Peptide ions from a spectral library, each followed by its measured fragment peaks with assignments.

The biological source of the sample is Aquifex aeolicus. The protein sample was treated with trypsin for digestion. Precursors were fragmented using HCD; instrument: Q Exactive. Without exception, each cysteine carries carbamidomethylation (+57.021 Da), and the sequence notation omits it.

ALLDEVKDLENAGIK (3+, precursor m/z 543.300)
(157.1336 0.99) a2
(170.0618 0.05)
(171.1123 0.08) internal-GI
(175.1190 0.13)
(183.1130 0.06)
(185.1284 0.34) b2
(185.1650 0.10)
(186.0877 0.05) internal-NA
(187.1440 0.06)
(199.1804 0.08)
(201.1230 0.12) internal-LD-CO
(213.1593 0.06)
(215.1392 0.07)
(229.1178 0.20) internal-LD
(240.1340 0.07)
(245.0760 0.11) internal-DE
(317.2181 0.14) y3
(344.1456 0.08) internal-DEV
(353.6981 0.05)
(353.7434 0.04)
(358.1596 0.28) internal-LDE
(388.2516 0.07) y4
(423.2626 0.05)
(457.2295 0.05) internal-LDEV
(458.2140 0.07)
(494.2796 0.07) y9^2
(494.7772 0.09) y9^2 13C
(502.2988 0.08) y5
(579.7983 0.05)
(599.3251 0.15) y11-H2O^2
(608.3323 0.13) y11^2
(631.3520 0.09)
(665.8474 0.65) y12^2
(697.3594 0.05)
(697.8356 0.06)
(700.3461 0.06)
(713.3796 0.09) y13-H2O^2
(722.3878 1.00) y13^2
(744.4250 0.11) y7
(778.9236 0.07) y14^2
(859.4521 0.41) y8
(987.5502 0.32) y9
(1086.6147 0.09) y10
(1675.8279 0.06)
How sure: very high

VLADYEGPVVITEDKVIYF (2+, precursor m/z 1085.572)
(185.1646 0.66) a2
(213.1590 1.00) b2
(244.1283 0.14)
(249.1585 0.16)
(251.1009 0.15)
(277.1533 0.26)
(279.0968 0.17)
(284.1964 0.20) b3
(293.1119 0.15)
(296.1976 0.15) internal-PVV
(300.1542 0.35) internal-LAD
(329.1485 0.75) y2
(350.1339 0.29) internal-ADY
(399.2231 0.44) b4
(408.1406 0.14) internal-DYE
(435.2203 0.18)
(449.2018 0.22)
(463.2179 0.14) internal-LADY
(466.3047 0.13)
(474.2187 0.12) internal-TEDK
(479.1759 0.21) internal-ADYE
(534.2921 0.30) a5
(562.2899 0.23) b5
(573.2865 0.25)
(578.2448 0.17)
(587.3035 0.18)
(592.2596 0.28)
(593.2851 0.13)
(686.3690 0.66)
(691.3295 0.31) b6
(748.3575 0.21) b7
(785.4365 0.32)
(799.4537 0.34)
(806.3746 0.23)
(849.4352 0.30)
(882.4923 0.12)
(898.5281 0.13)
(898.9185 0.13)
(916.4852 0.17)
(944.4691 0.32) b9
(962.5173 0.18)
(963.5237 0.20)
(981.5604 0.17)
(1014.5128 0.31) y8
(1038.5828 0.42)
(1043.5360 0.24) b10
(1061.5886 0.15)
(1094.6381 0.17)
(1127.5847 0.19) y9
(1136.0670 0.15)
(1151.6676 0.50)
(1167.6178 0.19)
(1314.7180 0.14)
(1315.7285 0.19)
(1422.7721 0.18) y12
(1444.7517 0.12)
(1479.8029 0.34) y13
(1608.8542 0.24) y14
(1609.8367 0.21)
(1630.8247 0.14)
(1728.8925 0.18) b16
(1841.9764 0.26) b17
(1843.0125 0.17)
(1887.9556 0.14)
How sure: very high